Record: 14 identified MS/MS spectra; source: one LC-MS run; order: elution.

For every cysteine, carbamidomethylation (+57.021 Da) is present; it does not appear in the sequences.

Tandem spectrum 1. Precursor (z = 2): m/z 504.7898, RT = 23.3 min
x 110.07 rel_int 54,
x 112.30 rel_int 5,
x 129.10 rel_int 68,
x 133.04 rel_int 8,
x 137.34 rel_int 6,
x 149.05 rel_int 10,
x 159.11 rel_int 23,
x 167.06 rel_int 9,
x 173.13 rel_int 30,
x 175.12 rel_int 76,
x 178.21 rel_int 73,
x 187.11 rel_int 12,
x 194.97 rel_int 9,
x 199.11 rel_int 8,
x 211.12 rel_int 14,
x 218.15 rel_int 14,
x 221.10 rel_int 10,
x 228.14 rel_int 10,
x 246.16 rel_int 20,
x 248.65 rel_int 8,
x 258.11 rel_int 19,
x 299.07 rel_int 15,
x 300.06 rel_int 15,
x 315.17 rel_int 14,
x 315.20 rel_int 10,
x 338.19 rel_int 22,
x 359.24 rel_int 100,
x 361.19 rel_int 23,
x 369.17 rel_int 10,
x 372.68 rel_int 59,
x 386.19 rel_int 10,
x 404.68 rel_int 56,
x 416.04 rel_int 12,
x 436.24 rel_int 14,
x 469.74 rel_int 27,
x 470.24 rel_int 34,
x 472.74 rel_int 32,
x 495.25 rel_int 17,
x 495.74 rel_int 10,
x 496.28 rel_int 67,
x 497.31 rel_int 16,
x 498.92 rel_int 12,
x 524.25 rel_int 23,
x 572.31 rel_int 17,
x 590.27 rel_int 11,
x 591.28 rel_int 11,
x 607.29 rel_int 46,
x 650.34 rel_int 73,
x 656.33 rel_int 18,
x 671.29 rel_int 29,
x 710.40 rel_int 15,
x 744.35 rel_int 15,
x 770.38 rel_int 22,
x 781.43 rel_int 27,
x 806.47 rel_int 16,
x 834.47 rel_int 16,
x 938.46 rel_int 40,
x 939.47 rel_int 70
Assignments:
110.07  immonium H
175.12  y1
211.12  b2-NH3
359.24  y3
361.19  b7++
436.24  b4
496.28  prec-NH3++
650.34  b6
710.40  y6
781.43  y7
834.47  b8
Potential peptides: {"ARAHVDALR": "85%"}
Another precursor seems to contribute: KSVQEPANCHLAR, charge 3, m/z 503.93; its peaks: y2 246.16, b3 315.20, y5 656.33, y6 770.38, y8 938.46

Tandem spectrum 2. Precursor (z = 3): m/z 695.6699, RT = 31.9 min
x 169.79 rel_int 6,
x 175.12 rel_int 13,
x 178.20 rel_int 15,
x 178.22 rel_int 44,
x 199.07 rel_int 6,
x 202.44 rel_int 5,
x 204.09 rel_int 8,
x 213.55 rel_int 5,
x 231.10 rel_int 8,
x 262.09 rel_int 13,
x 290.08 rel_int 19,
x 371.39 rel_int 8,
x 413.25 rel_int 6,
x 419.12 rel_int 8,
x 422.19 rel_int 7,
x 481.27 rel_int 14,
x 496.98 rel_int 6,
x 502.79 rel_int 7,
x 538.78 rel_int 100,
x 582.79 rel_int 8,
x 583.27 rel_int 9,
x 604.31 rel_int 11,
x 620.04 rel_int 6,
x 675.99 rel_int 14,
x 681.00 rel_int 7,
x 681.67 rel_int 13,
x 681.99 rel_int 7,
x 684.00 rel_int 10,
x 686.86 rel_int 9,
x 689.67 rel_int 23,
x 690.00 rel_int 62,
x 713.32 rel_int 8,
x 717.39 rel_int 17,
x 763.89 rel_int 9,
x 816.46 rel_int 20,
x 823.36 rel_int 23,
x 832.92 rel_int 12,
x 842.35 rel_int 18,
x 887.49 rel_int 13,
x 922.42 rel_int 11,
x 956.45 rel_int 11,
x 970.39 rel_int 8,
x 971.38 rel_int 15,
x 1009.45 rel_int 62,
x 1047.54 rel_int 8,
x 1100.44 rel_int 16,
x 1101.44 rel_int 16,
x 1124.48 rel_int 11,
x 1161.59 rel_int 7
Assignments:
175.12  y1
422.19  y3
481.27  b8++
538.78  b9++
689.67  prec-H2O+++
690.00  prec-NH3+++
763.89  b13++
823.36  y6
922.42  y7
956.45  y15-NH3++
1009.45  y8
1124.48  y9
Potential peptides: {"VGSRYRLEDSVTYHCSR": "90%"}

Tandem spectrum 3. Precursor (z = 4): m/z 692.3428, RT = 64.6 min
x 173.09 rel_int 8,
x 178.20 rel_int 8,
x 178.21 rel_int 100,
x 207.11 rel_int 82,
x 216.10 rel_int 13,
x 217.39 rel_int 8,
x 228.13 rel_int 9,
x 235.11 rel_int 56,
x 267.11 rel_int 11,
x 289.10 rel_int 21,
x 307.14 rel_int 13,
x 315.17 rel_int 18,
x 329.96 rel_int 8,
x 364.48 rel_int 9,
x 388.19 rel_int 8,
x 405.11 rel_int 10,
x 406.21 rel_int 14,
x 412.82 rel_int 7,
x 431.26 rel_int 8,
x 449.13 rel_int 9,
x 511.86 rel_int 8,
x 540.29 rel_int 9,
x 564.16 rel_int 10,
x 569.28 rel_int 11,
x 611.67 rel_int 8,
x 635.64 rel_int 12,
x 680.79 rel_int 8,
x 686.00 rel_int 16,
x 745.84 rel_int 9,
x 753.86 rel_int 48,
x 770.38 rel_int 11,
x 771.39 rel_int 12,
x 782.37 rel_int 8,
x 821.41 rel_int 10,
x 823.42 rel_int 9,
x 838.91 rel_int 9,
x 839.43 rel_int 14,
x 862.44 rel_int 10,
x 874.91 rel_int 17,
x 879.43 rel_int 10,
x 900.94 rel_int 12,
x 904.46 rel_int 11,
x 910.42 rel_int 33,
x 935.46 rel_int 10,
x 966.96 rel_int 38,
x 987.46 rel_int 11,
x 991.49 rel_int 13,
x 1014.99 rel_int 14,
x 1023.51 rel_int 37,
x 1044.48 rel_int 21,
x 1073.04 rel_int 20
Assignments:
173.09  internal-AT
207.11  a2
216.10  internal-SQ
228.13  internal-QV
235.11  b2
267.11  internal-EH
307.14  y2
315.17  internal-SQV
406.21  y3
771.39  y6
910.42  y16++
966.96  y17++
987.46  y8
1014.99  y18-NH3++
1023.51  y18++
1044.48  y9
1073.04  y19++
Potential peptides: {"YAATSQVLLASKDVM(+15.99)QGTDEHVVCK": "90%"}

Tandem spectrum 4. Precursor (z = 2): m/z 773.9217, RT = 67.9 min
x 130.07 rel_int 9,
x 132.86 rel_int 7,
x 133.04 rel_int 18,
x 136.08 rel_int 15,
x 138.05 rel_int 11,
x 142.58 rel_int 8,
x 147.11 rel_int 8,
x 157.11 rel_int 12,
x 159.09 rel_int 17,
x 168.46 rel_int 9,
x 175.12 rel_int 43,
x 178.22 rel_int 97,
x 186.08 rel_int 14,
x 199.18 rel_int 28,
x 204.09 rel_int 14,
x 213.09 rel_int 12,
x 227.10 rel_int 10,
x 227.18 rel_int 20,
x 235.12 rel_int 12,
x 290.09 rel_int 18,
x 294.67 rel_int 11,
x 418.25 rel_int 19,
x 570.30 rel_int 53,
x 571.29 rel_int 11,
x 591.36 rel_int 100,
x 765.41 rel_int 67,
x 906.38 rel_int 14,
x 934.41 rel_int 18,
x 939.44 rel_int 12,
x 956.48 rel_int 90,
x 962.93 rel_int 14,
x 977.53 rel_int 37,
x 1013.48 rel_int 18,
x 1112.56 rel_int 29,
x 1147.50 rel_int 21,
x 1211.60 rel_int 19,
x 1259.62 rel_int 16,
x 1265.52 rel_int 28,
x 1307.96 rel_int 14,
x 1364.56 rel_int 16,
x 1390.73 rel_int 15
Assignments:
157.11  y1-H2O
175.12  y1
418.25  y3-NH3
570.30  b5
591.36  y5
765.41  prec-NH3++
939.44  b9-NH3
956.48  b9
977.53  y9
1112.56  b11
1259.62  b12
1390.73  y13
Potential peptides: {"RQAVDTAVDGVFIR": "90%"}

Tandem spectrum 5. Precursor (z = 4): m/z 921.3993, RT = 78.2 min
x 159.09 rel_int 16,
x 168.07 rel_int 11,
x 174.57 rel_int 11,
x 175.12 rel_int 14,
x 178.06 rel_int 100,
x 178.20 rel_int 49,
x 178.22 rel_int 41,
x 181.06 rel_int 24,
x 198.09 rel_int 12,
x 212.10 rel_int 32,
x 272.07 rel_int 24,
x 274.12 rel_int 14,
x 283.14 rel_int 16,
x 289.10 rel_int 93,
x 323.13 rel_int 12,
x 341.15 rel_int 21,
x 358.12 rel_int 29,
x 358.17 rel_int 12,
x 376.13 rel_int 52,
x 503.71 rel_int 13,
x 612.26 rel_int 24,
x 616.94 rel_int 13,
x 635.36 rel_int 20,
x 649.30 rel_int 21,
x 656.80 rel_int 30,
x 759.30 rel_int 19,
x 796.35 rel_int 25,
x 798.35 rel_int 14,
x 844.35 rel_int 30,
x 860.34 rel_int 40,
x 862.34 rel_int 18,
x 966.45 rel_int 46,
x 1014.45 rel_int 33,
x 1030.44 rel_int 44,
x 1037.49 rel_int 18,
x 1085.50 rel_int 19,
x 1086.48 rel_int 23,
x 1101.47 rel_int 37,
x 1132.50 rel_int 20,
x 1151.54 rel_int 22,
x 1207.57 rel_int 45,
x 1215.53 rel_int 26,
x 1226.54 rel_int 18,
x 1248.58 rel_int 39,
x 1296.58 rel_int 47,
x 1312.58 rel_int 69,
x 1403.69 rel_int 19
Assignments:
159.09  immonium W
175.12  y1
272.07  b2-NH3
283.14  internal-PNA
289.10  b2
323.13  internal-PEN-H2O
341.15  internal-PEN
358.12  b3-H2O
376.13  b3
612.26  y4
656.80  y11++
759.30  y5
796.35  y6-CH4SO
860.34  y6
966.45  y8-CH4SO
1030.44  y8
1037.49  y9-CH4SO
1101.47  y9
1215.53  y10
1248.58  y11-CH4SO
1312.58  y11
Potential peptides: {"CQSWSSMTPHWHEKTPENFPNAGLTM(+15.99)NYCR": "90%"}

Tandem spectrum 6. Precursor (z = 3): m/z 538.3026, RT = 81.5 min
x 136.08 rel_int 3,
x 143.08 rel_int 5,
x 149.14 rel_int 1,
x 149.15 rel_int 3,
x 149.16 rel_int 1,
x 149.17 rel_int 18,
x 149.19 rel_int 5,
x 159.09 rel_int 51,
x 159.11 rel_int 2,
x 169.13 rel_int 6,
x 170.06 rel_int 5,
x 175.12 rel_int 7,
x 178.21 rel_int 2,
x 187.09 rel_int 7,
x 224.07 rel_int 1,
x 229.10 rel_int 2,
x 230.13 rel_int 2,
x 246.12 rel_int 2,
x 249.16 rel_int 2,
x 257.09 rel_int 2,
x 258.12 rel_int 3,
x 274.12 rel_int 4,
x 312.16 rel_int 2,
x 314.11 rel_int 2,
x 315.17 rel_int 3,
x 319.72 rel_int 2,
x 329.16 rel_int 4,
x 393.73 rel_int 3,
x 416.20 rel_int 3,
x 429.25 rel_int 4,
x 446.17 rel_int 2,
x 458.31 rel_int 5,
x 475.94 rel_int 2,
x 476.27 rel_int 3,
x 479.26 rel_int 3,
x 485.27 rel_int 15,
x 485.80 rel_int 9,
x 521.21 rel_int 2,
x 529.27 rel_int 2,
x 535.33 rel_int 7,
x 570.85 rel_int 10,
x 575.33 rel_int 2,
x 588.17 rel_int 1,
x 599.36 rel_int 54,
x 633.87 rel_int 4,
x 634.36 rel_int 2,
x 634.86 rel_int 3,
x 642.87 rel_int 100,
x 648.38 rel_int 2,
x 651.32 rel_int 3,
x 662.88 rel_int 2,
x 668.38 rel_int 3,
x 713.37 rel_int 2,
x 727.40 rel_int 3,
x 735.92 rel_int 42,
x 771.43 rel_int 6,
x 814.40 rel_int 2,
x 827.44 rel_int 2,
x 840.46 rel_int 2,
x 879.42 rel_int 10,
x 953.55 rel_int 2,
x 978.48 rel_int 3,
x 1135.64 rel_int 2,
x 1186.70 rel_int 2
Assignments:
143.08  b2
159.09  immonium W
175.12  y1
230.13  internal-AW-CO
246.12  internal-WS-CO
258.12  internal-AW
274.12  internal-WS
315.17  internal-SGAV
329.16  b3
393.73  y7++
416.20  b4
429.25  y8++
458.31  y4
485.80  y9++
535.33  y10++
570.85  y11++
599.36  y12++
633.87  y13-H2O++
634.36  y13-NH3++
634.86  y13-NH3++ isotope
642.87  y13++
727.40  y14-NH3++
735.92  y14++
771.43  y15++
827.44  b9
953.55  y9-NH3
Potential peptides: {"AAWSGAVLAGRDAVLR": "99%"}

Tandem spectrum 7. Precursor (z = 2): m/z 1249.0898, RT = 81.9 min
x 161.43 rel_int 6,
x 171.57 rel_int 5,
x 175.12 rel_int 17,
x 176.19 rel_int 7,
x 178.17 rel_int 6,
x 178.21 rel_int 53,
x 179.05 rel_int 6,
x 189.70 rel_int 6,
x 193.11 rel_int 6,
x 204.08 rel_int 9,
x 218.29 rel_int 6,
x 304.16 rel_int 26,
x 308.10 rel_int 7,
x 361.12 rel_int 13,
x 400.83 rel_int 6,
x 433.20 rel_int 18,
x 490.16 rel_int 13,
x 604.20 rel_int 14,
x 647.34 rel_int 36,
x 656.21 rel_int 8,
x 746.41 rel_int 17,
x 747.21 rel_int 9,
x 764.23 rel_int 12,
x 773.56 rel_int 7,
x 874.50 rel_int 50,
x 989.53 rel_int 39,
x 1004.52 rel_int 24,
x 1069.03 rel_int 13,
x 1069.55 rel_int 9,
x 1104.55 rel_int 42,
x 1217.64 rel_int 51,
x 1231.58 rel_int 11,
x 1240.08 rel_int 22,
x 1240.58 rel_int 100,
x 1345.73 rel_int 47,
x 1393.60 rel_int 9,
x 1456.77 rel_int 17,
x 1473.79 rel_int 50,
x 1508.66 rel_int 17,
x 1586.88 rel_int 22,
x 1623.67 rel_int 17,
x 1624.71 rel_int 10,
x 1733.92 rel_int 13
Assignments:
175.12  y1
204.08  a2
304.16  y2
308.10  internal-CF
361.12  b3
433.20  y3
490.16  b4
604.20  b5
647.34  y5
746.41  y6
747.21  b6-NH3
764.23  b6
874.50  y7
989.53  y8
1004.52  y16++
1069.03  y17++
1104.55  y9
1217.64  y10
1240.08  prec-H2O++
1240.58  prec-NH3++
1345.73  y11
1456.77  y12-NH3
1473.79  y12
1508.66  b12
1586.88  y13
1623.67  b13
Potential peptides: {"CAEENCFIQKLDDKVTLEER": "99%"}

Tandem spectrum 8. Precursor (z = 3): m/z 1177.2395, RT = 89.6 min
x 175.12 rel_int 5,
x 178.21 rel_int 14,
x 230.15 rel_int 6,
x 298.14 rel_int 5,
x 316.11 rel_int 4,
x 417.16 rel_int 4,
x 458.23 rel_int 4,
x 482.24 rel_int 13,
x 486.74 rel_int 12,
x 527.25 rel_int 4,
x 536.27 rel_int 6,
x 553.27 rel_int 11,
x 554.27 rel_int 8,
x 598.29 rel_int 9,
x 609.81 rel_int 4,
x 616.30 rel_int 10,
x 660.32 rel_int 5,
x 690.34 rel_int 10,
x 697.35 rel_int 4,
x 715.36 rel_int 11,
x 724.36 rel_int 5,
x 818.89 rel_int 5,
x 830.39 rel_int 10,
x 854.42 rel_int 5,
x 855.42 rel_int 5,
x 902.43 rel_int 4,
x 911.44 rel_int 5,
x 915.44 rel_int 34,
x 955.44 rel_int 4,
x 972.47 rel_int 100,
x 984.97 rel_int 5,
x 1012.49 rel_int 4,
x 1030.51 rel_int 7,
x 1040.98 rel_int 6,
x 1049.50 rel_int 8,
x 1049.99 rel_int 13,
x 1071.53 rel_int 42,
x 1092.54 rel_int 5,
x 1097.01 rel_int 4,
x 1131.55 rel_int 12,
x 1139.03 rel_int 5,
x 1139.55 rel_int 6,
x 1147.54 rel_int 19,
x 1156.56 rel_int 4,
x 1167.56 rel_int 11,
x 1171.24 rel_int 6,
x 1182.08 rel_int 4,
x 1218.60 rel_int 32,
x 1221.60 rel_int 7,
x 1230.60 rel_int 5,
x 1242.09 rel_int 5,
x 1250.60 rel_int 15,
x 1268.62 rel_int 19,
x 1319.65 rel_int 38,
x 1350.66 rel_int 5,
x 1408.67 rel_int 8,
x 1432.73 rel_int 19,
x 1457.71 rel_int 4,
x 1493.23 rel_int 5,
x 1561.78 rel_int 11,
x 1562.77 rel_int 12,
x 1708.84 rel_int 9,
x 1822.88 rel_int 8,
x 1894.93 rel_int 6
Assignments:
175.12  y1
230.15  internal-TK
298.14  internal-PEA
316.11  b3
417.16  b4
458.23  y8++
482.24  y4
486.74  y9++
527.25  b5-H2O
536.27  y10++
553.27  y5
598.29  b6-H2O
609.81  y11++
616.30  b6
660.32  y12++
690.34  y6
697.35  b7-H2O
715.36  b7
818.89  b16++
830.39  b8
854.42  b17++
902.43  b18-H2O++
911.44  b18++
915.44  y8
955.44  y9-NH3
972.47  y9
984.97  b19++
1012.49  b10-H2O
1030.51  b10
1040.98  b20-NH3++
1049.50  b20++
1049.99  b20++ isotope
1071.53  y10
1097.01  b21-H2O++
1131.55  y21++
1147.54  b22-H2O++
1156.56  b22++
1167.56  b11
1171.24  prec-H2O+++
1182.08  y22++
1218.60  y11
1242.09  y23-NH3++
1250.60  y23++
1268.62  b12
1319.65  y12
1350.66  y25++
1432.73  y13
1457.71  y27++
1493.23  y28++
1561.78  y14
1562.77  y14 isotope
1708.84  y15
1822.88  y16
Potential peptides: {"EGETKAVDTVHTPEAAANFELTFVGPQHAGSYR": "99%"}

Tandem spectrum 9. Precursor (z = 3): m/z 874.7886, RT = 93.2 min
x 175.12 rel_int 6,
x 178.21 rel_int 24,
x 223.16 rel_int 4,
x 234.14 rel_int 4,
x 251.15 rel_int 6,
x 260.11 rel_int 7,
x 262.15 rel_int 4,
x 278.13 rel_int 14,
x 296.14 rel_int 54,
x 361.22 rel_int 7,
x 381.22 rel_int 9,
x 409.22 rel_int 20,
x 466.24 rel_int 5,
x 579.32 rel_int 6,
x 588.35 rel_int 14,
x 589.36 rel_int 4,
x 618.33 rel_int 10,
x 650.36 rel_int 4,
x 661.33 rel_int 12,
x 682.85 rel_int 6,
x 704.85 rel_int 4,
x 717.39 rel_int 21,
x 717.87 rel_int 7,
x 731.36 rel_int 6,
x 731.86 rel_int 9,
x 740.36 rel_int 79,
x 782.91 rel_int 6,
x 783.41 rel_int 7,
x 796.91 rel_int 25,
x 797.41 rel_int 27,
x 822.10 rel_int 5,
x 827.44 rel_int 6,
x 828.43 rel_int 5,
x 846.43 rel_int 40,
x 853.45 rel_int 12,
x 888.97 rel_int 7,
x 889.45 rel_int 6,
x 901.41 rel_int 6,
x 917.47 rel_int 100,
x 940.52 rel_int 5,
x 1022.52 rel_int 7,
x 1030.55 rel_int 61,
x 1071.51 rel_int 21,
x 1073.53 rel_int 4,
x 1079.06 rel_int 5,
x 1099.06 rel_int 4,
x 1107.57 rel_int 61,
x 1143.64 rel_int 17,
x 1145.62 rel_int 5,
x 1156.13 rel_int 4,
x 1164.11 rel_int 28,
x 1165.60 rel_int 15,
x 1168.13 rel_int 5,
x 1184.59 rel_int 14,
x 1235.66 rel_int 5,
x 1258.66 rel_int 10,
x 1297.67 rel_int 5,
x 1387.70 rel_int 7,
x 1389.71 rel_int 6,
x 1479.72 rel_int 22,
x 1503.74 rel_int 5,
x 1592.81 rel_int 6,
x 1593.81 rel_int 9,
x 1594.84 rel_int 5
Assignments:
175.12  y1
223.16  internal-HL-CO
251.15  internal-HL
262.15  y2
278.13  b3-H2O
296.14  b3
361.22  y3
381.22  a4
409.22  b4
466.24  b5
579.32  b6
588.35  y5
618.33  b12++
650.36  b7
682.85  b13++
717.39  y6
731.36  b14-H2O++
731.86  b14-NH3++
740.36  b14++
796.91  b15++
797.41  b15++ isotope
822.10  y22+++
828.43  y7-H2O
846.43  y7
853.45  b16++
888.97  b17++
917.47  y8
1022.52  y18++
1030.55  y9
1079.06  y19++
1099.06  y20-NH3++
1107.57  y20++
1143.64  y10
1164.11  y21++
1235.66  b12
1258.66  y11
1387.70  y12
1479.72  b14
1592.81  b15
1593.81  b15 isotope
Potential peptides: {"ASHLGLARSNLDEDIIAEENIVSR": "99%"}

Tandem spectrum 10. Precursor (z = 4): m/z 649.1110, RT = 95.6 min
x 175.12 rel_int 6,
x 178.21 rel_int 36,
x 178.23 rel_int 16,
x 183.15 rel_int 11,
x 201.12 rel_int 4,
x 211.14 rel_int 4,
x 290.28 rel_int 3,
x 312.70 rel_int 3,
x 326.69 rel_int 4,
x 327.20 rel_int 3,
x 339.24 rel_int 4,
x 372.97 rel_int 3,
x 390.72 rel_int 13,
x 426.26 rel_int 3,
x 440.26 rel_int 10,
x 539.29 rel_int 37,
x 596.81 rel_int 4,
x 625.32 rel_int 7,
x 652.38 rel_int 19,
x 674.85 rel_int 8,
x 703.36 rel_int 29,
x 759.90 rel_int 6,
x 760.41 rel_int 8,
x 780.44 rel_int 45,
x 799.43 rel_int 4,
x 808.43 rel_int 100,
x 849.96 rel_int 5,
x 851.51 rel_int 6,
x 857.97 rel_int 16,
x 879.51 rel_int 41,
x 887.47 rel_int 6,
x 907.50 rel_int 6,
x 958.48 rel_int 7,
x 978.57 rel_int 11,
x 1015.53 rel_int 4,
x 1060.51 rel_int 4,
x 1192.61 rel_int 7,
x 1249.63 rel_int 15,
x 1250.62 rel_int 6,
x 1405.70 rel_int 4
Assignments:
175.12  y1
183.15  internal-LP-CO
211.14  internal-LP
326.69  b6++
327.20  internal-QVV
390.72  b7++
440.26  b8++
539.29  b5
596.81  y10++
625.32  y11++
652.38  b6
703.36  y13++
759.90  y14++
760.41  y14++ isotope
780.44  b7
799.43  y15-H2O++
808.43  y15++
851.51  a8
857.97  y16++
879.51  b8
907.50  y17++
978.57  b9
1192.61  y10
1249.63  y11
Potential peptides: {"RLPGDIQVVPIGVGPHANVQELER": "99%"}

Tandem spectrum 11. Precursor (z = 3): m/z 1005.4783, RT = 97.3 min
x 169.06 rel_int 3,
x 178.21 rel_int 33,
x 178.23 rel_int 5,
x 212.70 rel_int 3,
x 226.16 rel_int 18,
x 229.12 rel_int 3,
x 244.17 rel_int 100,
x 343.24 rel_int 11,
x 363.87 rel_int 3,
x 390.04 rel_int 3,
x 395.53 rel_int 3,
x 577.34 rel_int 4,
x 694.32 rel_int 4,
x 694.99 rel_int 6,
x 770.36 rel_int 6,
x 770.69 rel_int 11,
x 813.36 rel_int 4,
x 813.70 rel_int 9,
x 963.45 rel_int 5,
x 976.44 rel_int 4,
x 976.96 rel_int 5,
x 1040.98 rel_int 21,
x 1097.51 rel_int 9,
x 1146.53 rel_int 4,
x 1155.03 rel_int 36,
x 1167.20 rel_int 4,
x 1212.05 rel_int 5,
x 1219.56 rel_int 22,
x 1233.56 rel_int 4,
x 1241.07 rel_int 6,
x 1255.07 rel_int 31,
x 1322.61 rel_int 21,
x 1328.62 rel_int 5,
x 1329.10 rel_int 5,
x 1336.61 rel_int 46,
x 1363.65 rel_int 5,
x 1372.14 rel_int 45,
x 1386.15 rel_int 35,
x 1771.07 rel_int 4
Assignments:
226.16  y2-H2O
229.12  internal-LD
244.17  y2
343.24  y3
577.34  y5
976.44  b16++
1040.98  b17++
1097.51  b18++
1146.53  b19-NH3++
1155.03  b19++
1219.56  b20++
1255.07  b21++
1336.61  b22++
1386.15  b23++
Potential peptides: {"CCTESLVNRRPCFSALELDEAYVPK": "90%"}

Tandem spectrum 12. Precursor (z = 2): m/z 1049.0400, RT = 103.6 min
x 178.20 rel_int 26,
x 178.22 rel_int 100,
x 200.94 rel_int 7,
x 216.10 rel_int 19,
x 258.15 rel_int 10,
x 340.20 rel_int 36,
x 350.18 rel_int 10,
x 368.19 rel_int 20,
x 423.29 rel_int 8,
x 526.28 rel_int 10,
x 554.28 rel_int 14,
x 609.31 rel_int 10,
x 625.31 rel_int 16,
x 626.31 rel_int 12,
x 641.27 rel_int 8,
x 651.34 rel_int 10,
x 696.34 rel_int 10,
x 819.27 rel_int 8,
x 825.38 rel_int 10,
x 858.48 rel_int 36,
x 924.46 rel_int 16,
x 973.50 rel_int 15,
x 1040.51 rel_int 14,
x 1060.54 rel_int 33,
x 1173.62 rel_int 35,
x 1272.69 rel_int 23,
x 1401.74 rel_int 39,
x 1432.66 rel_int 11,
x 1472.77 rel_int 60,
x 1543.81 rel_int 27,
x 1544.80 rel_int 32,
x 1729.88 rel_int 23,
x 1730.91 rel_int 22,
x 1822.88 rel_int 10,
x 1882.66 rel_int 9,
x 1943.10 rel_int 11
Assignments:
258.15  y2-NH3
340.20  a5
350.18  b5-H2O
368.19  b5
526.28  a6
554.28  b6
625.31  b7
696.34  b8
825.38  b9
858.48  y7
924.46  b10
973.50  y8
1040.51  prec-NH3++
1060.54  y9
1173.62  y10
1272.69  y11
1401.74  y12
1472.77  y13
1543.81  y14
1544.80  y14 isotope
1729.88  y15
1822.88  b18
Potential peptides: {"GPGGVWAAEVISDARENIQK": "99%"}

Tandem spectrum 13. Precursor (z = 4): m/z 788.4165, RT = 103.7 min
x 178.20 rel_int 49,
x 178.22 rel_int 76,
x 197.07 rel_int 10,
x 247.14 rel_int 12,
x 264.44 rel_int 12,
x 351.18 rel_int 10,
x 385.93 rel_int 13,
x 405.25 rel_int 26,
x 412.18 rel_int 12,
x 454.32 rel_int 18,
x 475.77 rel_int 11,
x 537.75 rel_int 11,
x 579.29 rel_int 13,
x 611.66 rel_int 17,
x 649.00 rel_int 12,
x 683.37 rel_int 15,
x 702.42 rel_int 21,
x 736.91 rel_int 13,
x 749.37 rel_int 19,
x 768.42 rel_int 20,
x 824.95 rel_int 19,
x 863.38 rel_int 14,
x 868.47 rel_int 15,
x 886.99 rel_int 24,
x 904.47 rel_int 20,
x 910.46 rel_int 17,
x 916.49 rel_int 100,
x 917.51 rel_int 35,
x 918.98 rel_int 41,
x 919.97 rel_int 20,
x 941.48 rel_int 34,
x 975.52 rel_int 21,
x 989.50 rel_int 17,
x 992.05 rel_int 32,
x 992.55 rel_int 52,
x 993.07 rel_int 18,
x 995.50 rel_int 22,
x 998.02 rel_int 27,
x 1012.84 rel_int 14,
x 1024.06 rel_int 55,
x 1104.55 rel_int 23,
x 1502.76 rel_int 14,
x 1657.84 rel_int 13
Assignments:
405.25  b3
702.42  b6
768.42  y13++
824.95  y14++
886.99  y16-CH4SO++
904.47  y8
910.46  y16-NH3++
918.98  y16++
975.52  y17++
992.05  y18-CH4SO++
992.55  y18-CH4SO++ isotope
1024.06  y18++
1104.55  b9
1502.76  b13
Potential peptides: {"KIYPTVNCQPLGMISLM(+15.99)KRPPGFSPFR": "90%"}

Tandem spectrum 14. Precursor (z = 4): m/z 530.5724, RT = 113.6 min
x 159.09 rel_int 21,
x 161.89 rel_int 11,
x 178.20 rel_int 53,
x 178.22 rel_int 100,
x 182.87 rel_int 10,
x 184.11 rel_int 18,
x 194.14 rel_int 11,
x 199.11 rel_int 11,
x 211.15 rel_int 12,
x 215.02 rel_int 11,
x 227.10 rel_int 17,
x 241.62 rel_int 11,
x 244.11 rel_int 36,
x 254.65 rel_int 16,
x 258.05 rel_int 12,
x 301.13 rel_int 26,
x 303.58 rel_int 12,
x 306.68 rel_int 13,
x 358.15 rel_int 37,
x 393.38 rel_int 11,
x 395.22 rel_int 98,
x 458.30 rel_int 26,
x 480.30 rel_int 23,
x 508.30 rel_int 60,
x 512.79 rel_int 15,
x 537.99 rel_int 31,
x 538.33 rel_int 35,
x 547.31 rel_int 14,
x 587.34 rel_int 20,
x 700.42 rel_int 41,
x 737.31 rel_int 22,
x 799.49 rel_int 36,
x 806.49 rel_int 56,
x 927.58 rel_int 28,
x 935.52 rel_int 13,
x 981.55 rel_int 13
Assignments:
199.11  internal-PT
227.10  internal-PE
254.65  b4++
395.22  b3
458.30  y4
480.30  a4
508.30  b4
537.99  y14+++
538.33  y14+++ isotope
547.31  b9++
587.34  y5
700.42  y6
799.49  y7
806.49  y14++
927.58  y8
Potential peptides: {"RTHLPEVFLVKVLEPTLK": "90%"}

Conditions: In terms of species, the sample is from Macaca mulatta. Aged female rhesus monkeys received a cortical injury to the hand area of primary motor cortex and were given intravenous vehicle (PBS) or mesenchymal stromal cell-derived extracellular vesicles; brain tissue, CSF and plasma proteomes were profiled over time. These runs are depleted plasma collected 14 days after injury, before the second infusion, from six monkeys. The sample: material: depleted plasma; health: cortical injury of primary motor cortex; time: 14 days after injury (before second infusion). The digesting enzyme was trypsin. The spectra come from Orbitrap Fusion Lumos, and fragmentation was by HCD.